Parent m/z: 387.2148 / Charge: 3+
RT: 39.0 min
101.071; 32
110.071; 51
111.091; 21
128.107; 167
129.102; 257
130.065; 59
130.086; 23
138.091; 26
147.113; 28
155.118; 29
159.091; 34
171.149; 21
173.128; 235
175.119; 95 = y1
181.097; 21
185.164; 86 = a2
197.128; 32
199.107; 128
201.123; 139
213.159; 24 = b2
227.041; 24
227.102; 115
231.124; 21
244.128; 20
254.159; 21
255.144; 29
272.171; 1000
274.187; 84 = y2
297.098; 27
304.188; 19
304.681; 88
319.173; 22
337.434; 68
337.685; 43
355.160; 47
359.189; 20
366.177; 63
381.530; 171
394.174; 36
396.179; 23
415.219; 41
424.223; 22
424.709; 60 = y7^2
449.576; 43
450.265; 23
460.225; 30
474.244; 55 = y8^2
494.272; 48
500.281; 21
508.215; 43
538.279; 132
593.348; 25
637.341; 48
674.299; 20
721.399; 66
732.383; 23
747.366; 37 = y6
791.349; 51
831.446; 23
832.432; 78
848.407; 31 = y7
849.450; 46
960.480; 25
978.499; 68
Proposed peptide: LVVTDKDDVR
Probability: 90%
Not ruled out: none
Matched intensity: 10%
Cleavages seen: 5 of 9
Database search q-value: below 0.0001
Stretches of unproven order: L1-V2, D5-D8

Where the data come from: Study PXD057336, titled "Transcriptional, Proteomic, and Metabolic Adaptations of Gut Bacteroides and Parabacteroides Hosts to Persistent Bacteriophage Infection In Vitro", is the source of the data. The peptides result from digestion with trypsin. Run on Orbitrap Exploris 480, fragmented with HCD.